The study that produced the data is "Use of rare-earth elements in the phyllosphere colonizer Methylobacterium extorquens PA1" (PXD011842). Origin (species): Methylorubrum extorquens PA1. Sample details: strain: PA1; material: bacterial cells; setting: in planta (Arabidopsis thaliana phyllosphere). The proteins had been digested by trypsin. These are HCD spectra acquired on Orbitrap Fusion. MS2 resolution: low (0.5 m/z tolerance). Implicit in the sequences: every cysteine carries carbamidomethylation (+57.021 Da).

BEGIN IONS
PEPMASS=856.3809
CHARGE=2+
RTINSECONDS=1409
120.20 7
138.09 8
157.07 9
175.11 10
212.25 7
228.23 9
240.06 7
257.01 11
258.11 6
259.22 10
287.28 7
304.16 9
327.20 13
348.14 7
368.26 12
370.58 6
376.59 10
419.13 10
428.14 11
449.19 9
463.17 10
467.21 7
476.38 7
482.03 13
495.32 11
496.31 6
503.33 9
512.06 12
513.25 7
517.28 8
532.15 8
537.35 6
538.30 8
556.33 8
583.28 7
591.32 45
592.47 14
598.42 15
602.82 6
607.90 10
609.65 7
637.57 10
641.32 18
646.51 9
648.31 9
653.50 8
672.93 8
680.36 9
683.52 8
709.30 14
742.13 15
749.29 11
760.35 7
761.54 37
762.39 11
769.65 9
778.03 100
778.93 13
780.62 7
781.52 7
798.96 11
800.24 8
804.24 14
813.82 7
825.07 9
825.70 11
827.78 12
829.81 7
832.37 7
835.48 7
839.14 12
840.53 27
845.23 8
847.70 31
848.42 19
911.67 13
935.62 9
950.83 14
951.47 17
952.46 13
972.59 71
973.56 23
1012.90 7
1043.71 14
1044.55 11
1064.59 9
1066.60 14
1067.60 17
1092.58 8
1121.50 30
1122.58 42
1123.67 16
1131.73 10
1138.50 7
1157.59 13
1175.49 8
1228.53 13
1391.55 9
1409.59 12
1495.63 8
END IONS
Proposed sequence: FRDGDGTSDDEQITR (0.99)
Modified residues: none | Theoretical neutral mass: 1710.7445 Da | Mass error: +1.6 ppm | Backbone bonds with an ion: 10 of 14 | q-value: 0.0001 | Source protein: Alpha-1,4-glucan:maltose-1-phosphate maltosyltransferase (glgE, A0A1S1P9N9) | Taxon: Methylorubrum extorquens | Precursor neutral mass: 1710.747 Da | Order taken from the database: F1-R2, S8-D9, Q12-T14
Assignments:
  175.11 y1
  259.22 y2-17
  287.28 b2-17
  304.16 b2
  419.13 b3
  476.38 b4
  517.28 y4
  591.32 b5
  592.47 b5 M+1
  646.51 y5
  648.31 b6
  749.29 b7
  761.54 y6
  762.39 y6 M+1
  769.65 b14(2+)
  847.70 prec-18(2+)
  951.47 b9
  952.46 b9 M+1
  1064.59 y9
  1066.60 b10
  1121.50 y10
  1391.55 y13-17